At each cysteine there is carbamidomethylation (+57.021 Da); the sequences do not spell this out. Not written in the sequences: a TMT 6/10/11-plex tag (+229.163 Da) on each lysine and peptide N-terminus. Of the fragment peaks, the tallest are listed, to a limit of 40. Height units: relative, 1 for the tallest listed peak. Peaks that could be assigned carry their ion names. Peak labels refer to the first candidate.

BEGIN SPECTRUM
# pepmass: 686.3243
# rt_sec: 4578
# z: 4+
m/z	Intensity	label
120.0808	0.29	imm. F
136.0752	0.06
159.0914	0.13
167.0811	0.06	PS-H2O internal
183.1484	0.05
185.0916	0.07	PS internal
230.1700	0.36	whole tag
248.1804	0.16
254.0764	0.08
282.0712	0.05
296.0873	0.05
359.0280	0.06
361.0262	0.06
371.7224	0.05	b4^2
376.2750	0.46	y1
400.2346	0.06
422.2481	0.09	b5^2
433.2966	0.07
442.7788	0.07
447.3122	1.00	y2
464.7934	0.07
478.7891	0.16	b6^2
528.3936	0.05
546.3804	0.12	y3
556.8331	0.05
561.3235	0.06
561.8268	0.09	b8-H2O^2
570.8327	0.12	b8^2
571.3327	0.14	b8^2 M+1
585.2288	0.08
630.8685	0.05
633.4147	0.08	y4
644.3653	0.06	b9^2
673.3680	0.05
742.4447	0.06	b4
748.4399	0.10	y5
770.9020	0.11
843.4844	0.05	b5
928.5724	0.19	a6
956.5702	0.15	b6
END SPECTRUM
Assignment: RNLETLPSFS[Phospho]S[Phospho]DEEDSVAK (prob. 75%); or RNLETLPS[Phospho]FSS[Phospho]DEEDSVAK (prob. 10%); or RNLETLPS[Phospho]FS[Phospho]SDEEDSVAK (prob. 10%)
Protein: Proline-rich protein 12 (PRR12, Q9ULL5)

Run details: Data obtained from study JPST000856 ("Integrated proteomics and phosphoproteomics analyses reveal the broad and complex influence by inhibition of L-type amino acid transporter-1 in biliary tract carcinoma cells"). Derived from Homo sapiens. Conditions of this sample: strain: KKU-213; material: biliary tract cancer cells; extract: IMAC phosphopeptide enrichment. Digestion of the proteins employed trypsin. Spectrometer: Q Exactive.